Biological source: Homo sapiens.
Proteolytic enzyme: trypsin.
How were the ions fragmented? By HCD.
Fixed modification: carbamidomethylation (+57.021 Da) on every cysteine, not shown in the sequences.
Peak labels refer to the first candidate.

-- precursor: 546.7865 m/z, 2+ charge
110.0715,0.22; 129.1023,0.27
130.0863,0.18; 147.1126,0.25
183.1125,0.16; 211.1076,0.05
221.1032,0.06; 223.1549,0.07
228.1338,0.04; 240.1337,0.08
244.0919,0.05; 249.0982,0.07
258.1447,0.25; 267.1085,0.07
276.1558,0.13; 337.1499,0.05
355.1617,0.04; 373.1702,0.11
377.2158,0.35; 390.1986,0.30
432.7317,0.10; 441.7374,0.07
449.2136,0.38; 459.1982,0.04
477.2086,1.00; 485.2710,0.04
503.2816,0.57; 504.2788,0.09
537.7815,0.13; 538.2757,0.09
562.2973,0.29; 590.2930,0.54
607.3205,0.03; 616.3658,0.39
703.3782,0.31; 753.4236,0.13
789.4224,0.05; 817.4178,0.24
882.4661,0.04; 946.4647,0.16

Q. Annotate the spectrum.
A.
m/z 110.0715: H immonium
m/z 129.1023: y1-H2O
m/z 130.0863: y1-NH3
m/z 147.1126: y1
m/z 183.1125: a2
m/z 211.1076: b2
m/z 228.1338: internal LN
m/z 244.0919: internal NE
m/z 249.0982: internal EH-H2O
m/z 258.1447: y2-H2O
m/z 267.1085: internal EH
m/z 276.1558: y2
m/z 373.1702: y3-NH3
m/z 377.2158: y6++
m/z 390.1986: y3
m/z 432.7317: y7-H2O++
m/z 441.7374: y7++
m/z 449.2136: a4
m/z 459.1982: b4-H2O
m/z 477.2086: b4
m/z 485.2710: y4-H2O
m/z 503.2816: y4
m/z 537.7815: prec-H2O++
m/z 538.2757: prec-NH3++
m/z 562.2973: a5
m/z 590.2930: b5
m/z 616.3658: y5
m/z 703.3782: b6
m/z 753.4236: y6
m/z 789.4224: a7
m/z 817.4178: b7
m/z 882.4661: y7
m/z 946.4647: b8

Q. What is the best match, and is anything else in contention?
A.
- (-17.03)-QVEHILNEK: high

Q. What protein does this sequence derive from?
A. cAMP-dependent protein kinase catalytic subunit gamma (PRKACG, P22612), residues 85 to 93.